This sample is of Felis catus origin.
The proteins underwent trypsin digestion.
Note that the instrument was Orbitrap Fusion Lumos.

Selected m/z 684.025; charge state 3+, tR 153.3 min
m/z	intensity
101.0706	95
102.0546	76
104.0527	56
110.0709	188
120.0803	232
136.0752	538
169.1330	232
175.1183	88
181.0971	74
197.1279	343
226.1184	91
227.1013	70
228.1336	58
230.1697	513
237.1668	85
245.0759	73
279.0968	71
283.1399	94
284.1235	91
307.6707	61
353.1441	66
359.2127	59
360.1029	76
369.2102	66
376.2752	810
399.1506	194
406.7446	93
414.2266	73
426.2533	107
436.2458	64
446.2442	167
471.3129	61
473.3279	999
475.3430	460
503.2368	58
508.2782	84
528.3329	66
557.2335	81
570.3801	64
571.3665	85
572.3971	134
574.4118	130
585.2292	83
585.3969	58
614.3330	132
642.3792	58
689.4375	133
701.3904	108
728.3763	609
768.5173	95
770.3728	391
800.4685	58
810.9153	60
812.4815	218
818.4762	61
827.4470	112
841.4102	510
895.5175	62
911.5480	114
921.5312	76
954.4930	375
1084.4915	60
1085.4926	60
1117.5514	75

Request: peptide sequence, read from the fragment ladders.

Precursor neutral mass is 2049.053 Da (m/z 684.025, charge state 3+).

In the y series, reading runs from the C-terminus and begins at water plus a proton (19.018):
y1 376.2752: +357.2574 = K(+229.16)
y2 475.3430: +99.0678 = V
y3 574.4118: +99.0688 = V
y4 689.4375: +115.0257 = D
y5 818.4762: +129.0387 = E
Gap from the last y ion to MH+: 1231.58 = a gap, not read here

The b ladder begins at 1.007 (a proton) and is read from the N-terminus:
b2 508.2782: +507.2709 = a gap consistent with D + Y, or F + M, after taking off the terminal +229.16
b4 770.3728: +262.0946 = a gap consistent with D + F, or M + M
b5 841.4102: +71.0374 = A
b6 954.4930: +113.0828 = L/I
b7 1117.5514: +163.0584 = Y

b 1117.5514 plus y 818.4762 differs from the neutral mass plus two protons by 115.04 = D

Combined: [507.2709 Da][262.0946 Da]ALYDEDVVK(tmt). These steps give only the mass of each gap. Any L could be I.

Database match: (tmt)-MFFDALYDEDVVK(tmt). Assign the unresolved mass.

(tmt)-MF weighs 507.272, for the gap of 507.2709.
FD weighs 262.095, for the gap of 262.0946.
Its calculated mass is 2049.053 Da, and the precursor gives 2049.053.

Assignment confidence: 0.99
Fragment assignments: 376.2752 [y1], 475.3430 [y2], 574.4118 [y3], 689.4375 [y4], 818.4762 [y5], 508.2782 [b2], 770.3728 [b4], 841.4102 [b5], 954.4930 [b6], 1117.5514 [b7], 800.4685 [y5-H2O], 360.1029 [DED internal], 102.0546 [immonium E], 104.0527 [immonium M], 120.0803 [immonium F], 136.0752 [immonium Y], 230.1697 [cleaved tag]